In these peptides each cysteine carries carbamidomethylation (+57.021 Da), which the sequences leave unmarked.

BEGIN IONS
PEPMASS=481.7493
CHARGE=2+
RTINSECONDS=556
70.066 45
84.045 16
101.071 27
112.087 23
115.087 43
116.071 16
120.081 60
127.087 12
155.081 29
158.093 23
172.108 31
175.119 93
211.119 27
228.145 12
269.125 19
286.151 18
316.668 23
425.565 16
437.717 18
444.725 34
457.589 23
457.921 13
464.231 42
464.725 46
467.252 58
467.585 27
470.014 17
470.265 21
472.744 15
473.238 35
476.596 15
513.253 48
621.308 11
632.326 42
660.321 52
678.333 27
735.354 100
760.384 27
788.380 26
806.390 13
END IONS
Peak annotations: 735.354 -> y8; 175.119 -> y1; 120.081 -> F immonium; 660.321 -> b8; 513.253 -> b7; 632.326 -> a8; 473.238 -> prec-NH3^2; 444.725 -> y9-NH3^2; 101.071 -> Q immonium; 760.384 -> a9; 211.119 -> b2-NH3; 678.333 -> y7; 788.380 -> b9; 112.087 -> R-NH3 immonium; 158.093 -> y1-NH3; 286.151 -> y2-NH3; 84.045 -> Q-NH3 immonium; 472.744 -> prec-H2O^2; 228.145 -> b2; 621.308 -> y6
Best match: GR(+14.02)GGGGGFQR
Confidence: firm
PTMs: methylation on R2; Monoisotopic mass: 961.4842 Da; Error: -0.2 ppm; Matched intensity: 58%; Bonds covered: 6 of 9; Protein: Heterogeneous nuclear ribonucleoprotein U-like protein 1 (HNRNPUL1, Q9BUJ2); Organism: Homo sapiens; Neutral mass: 961.484 Da; Stretches of unproven order: G1-R2

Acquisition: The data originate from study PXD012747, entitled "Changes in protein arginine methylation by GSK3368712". Sample organism: Homo sapiens. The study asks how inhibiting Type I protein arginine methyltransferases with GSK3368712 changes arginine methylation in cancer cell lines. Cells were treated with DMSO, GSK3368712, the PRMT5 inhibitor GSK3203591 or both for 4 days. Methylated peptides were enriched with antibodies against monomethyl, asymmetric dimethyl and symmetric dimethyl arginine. Protease for the digest: trypsin. Dissociation method: HCD.